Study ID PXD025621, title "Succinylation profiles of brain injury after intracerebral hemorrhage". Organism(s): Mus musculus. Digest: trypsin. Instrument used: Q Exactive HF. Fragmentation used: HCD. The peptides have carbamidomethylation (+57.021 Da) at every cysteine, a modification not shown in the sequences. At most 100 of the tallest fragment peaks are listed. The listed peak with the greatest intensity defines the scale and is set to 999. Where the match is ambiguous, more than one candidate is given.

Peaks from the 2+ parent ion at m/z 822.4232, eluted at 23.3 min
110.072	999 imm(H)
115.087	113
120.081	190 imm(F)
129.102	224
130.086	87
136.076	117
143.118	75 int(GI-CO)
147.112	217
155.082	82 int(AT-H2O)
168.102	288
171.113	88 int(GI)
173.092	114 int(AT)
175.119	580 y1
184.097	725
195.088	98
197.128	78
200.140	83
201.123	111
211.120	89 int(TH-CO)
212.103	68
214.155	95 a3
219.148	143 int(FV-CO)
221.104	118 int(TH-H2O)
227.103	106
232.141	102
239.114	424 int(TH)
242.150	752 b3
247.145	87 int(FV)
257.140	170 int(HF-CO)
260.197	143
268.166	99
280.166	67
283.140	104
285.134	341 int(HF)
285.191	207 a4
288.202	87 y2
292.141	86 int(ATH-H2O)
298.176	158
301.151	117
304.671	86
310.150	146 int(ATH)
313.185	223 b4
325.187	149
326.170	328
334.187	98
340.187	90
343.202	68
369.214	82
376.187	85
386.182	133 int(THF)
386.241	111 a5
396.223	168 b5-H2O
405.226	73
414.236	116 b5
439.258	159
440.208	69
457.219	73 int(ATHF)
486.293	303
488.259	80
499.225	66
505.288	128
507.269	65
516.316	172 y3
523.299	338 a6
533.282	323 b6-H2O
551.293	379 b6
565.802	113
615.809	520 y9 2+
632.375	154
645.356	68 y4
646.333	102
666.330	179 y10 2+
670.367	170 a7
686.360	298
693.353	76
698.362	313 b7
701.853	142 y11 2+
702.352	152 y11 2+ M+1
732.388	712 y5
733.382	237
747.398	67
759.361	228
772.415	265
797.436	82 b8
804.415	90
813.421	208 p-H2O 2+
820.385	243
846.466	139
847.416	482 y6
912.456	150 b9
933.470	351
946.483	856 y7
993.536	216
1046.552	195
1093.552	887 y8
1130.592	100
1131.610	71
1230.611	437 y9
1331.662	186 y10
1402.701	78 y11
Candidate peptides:
* AGIATHFVDSEK[+100.0160]LR	0.99
Modifications: succinylation on K12 | Calculated monoisotopic mass: 1642.8315 Da | Mass error: +0.2 ppm | Explained intensity: 61% | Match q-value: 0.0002 | Protein: 3-hydroxyisobutyryl-CoA hydrolase, mitochondrial (Hibch, Q8QZS1) | Location: 209-222 | Organism: Mus musculus | Precursor neutral mass: 1642.832 Da | Order not fixed by the main ion series: A1-I3